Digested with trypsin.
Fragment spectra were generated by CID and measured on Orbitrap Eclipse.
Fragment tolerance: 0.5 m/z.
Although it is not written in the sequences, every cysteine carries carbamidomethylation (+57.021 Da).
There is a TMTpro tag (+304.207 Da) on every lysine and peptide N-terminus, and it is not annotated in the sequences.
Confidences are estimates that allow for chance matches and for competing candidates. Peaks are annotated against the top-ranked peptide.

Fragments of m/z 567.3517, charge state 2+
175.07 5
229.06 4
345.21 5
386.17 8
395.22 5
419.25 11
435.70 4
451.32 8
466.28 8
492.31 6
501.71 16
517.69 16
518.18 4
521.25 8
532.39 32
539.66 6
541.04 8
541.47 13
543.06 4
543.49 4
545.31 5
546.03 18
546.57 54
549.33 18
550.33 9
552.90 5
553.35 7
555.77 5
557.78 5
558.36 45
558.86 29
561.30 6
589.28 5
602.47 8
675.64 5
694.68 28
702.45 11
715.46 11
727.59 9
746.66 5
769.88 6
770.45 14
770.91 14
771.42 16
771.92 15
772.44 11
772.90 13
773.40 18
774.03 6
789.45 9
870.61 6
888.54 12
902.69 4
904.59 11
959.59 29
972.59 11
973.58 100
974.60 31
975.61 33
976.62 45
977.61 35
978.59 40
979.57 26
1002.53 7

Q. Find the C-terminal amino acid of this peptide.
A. R = arginine.

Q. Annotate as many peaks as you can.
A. y1 (175.07), y3 (345.21), y5 (545.31), y6 (602.47), y7 (715.46), b1 (419.25), b2 (532.39), b3 (589.28), b4 (702.45), b5 (789.45), b6 (888.54), b7 (959.59), y2-NH3 (229.06), b5-H2O (771.42), b6-H2O (870.61), a3 (561.30), precursor-H2O 2+ (558.36)

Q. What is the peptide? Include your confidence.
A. NLGLSVAR [almost certain]

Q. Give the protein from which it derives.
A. ABC transporter ATP-binding protein (KY5_2386c, A0A291Q7J4), residues 349 to 356.